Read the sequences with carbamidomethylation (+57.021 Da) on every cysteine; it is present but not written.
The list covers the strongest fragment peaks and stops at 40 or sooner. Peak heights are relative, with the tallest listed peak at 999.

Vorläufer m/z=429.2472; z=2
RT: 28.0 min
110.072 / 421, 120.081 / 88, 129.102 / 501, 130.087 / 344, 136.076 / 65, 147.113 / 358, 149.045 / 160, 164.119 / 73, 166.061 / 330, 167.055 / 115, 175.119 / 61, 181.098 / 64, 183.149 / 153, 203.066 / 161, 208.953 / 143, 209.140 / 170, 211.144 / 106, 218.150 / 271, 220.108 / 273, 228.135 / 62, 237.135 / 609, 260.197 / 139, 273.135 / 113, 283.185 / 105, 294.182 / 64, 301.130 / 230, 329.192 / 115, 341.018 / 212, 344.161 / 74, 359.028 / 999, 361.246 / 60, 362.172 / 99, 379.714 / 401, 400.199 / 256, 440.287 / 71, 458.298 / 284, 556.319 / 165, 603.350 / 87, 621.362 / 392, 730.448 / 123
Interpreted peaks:
y1 147.113
y2 260.197
y3 361.246
y4 458.298
y5 621.362
y6^2 379.714
b2 237.135
b3 400.199
y1-18 129.102
y1-17 130.087
y4-18 440.287
y5-18 603.350
a2 209.140
int. HY-28 273.135
int. HY 301.130
int. YPT-18 344.161
int. YPT 362.172
imm H 110.072
imm Y 136.076
Sequence: VHYPTLK
Certainty: almost certain, 99%
Modifications: none
Calculated mass: 856.4807 Da
Error: -1.0 ppm
Intensity explained: 55%
Backbone bonds with an ion: 6 of 6
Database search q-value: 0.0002
From protein: DNA-directed RNA polymerase subunit beta (rpoB, Q18CF1)
Precursor neutral mass: 856.480 Da
Residues whose order the peaks leave open: none

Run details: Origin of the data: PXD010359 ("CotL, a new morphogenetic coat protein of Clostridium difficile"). Species: Clostridioides difficile 630. The sample: strain: 630; material: spores; extract: total spore proteins, urea 8 M. Proteins were digested with trypsin. Tandem mass spectra were obtained on Q Exactive HF by means of HCD fragmentation.